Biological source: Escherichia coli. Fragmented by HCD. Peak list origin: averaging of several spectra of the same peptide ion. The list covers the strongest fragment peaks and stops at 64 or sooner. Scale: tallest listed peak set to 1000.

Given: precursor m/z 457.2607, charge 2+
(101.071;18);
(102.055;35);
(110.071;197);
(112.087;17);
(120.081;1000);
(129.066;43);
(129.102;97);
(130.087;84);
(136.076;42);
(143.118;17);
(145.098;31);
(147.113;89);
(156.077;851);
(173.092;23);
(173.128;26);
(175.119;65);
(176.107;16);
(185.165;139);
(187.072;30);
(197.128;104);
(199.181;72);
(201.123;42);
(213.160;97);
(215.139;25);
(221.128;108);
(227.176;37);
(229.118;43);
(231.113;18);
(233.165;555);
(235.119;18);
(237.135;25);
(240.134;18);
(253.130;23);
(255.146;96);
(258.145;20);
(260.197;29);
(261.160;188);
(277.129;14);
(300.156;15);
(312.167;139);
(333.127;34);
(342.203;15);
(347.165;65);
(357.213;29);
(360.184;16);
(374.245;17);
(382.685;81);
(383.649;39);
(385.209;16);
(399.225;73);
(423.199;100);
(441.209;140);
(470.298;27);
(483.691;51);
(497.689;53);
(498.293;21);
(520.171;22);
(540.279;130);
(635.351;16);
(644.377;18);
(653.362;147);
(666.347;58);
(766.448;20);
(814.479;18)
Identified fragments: 120.081: imm F | 156.077: y1 | 233.165: a2 | 110.071: imm H | 261.160: b2 | 653.362: y6 | 441.209: y4 | 185.165: LV-CO internal | 312.167: y3 | 540.279: y5 | 423.199: y4-H2O | 213.160: LV internal | 255.146: y2 | 399.225: LVEG internal | 199.181: LL-CO internal | 229.118: VE internal | 201.123: VE-CO internal | 227.176: LL internal | 102.055: imm E | 187.072: EG internal | 237.135: y2-H2O | 766.448: y7 | 374.245: b3 | 635.351: y6-H2O | 385.209: VEGV internal | 342.203: LVE internal
Best hit: FLLVEGVH - 0.99
Protein: D-3-phosphoglycerate dehydrogenase (serA, P0A9T0) | Order not shown by the fragments: none